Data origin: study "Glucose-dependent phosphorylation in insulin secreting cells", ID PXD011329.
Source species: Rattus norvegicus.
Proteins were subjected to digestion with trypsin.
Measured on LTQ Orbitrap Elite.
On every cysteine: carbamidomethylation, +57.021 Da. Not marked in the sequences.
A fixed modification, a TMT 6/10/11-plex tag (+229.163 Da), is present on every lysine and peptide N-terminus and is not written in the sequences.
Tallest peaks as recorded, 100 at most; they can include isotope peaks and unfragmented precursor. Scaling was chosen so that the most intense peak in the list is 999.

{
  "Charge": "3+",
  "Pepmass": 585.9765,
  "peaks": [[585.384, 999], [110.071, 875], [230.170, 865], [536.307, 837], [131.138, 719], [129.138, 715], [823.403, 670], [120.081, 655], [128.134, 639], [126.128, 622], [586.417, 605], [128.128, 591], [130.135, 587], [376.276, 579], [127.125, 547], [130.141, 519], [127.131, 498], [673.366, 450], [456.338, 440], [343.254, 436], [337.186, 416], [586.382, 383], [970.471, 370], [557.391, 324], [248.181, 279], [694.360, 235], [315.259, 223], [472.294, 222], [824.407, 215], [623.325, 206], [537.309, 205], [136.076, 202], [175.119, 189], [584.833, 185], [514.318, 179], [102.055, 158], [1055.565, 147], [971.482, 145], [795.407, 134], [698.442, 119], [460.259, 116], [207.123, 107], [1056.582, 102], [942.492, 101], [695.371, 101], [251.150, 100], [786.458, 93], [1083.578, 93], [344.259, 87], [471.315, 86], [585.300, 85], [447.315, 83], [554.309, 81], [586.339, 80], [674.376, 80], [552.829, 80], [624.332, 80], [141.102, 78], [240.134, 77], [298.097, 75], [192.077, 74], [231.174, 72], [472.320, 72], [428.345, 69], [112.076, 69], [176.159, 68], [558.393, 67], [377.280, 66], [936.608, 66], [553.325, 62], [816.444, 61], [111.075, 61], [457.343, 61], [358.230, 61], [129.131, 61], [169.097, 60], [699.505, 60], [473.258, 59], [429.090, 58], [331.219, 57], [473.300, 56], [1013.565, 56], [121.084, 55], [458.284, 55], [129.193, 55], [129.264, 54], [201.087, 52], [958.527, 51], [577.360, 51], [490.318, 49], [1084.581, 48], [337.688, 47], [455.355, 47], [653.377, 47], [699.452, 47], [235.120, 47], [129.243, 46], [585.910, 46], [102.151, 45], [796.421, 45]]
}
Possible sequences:
* TEYAEFLHCK - 99%
Chemical formula: C74[13C]8H124N16[15N]2O22S
Calculated monoisotopic mass: 1754.9067 Da
Mass error: +0.5 ppm
Backbone bonds with an ion: 9 of 9
Neutral mass: 1754.908 Da
Peak annotations:
- 376.276: y1
- 536.307: y2
- 673.366: y3
- 337.186: y3(2+)
- 331.219: b1
- 460.259: b2
- 623.325: b3
- 694.360: b4
- 823.403: b5
- 970.471: b6
- 795.407: a5
- 201.087: internal-AE
- 251.150: internal-LH
- 298.097: internal-HC
- 102.055: imm. E
- 110.071: imm. H
- 120.081: imm. F
- 136.076: imm. Y
- 230.170: tag ion
- 126.128: tag reporter
- 127.125: tag reporter
- 127.131: tag reporter
- 128.128: tag reporter
- 128.134: tag reporter
- 129.131: tag reporter
- 129.138: tag reporter
- 130.135: tag reporter
- 130.141: tag reporter
- 131.138: tag reporter
- 111.075: imm. H M+1
- 121.084: imm. F M+1
- 231.174: tag ion M+1
- 337.688: y3(2+) M+1
- 377.280: y1 M+1
- 537.309: y2 M+1
- 624.332: b3 M+1
- 824.407: b5 M+1
- 971.482: b6 M+1